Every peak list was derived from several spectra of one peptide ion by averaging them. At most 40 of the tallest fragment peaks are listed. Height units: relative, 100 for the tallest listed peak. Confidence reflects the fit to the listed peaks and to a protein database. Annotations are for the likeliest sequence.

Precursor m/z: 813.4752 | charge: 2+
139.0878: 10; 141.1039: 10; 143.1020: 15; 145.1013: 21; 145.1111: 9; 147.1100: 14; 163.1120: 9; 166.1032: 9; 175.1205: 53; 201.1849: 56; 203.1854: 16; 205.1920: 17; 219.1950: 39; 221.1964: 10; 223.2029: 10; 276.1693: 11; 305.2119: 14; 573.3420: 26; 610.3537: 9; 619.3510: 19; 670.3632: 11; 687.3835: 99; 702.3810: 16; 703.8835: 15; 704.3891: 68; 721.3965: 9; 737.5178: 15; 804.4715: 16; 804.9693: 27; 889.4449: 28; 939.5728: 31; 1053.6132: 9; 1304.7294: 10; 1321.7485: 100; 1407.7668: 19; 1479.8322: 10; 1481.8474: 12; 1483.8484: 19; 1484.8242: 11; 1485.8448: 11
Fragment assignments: 175.1205: y1, 276.1693: y2, 573.3420: y5, 687.3835: y6, 889.4449: y8, 737.5178: b1, 939.5728: b3, 1053.6132: b4, 619.3510: b6++, 670.3632: y6-NH3, 610.3537: b6-H2O++, 804.4715: precursor-H2O++, 804.9693: precursor-NH3++, 305.2119: intact tag
Suggested sequence: (itraq8)-K(itraq8)SDNPSITR - 99%
Theoretical neutral mass: 1624.9358 Da; Stretches of unproven order: S2-D3, P5-S6

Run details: organism=Escherichia coli. Precursors were fragmented using HCD.